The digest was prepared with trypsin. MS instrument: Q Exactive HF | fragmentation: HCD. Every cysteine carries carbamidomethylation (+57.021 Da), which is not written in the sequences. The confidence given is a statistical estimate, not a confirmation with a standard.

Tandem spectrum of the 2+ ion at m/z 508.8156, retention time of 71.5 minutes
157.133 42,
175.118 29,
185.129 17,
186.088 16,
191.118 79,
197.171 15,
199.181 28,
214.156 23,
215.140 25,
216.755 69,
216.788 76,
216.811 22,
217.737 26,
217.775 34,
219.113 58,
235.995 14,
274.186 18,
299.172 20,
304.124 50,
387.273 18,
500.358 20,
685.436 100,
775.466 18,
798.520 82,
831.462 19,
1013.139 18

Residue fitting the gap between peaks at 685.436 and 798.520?
The step is 113.084; leucine or isoleucine (L/I) has residue mass 113.084 and matches it.

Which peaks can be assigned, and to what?
175.12 [y1] | 186.09 [internal GQ] | 191.12 [a2] | 219.11 [b2] | 274.19 [y2] | 299.17 [internal LGQ] | 387.27 [y3] | 500.36 [y4] | 685.44 [y6] | 798.52 [y7]

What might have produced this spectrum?
AFLGQILVR 99%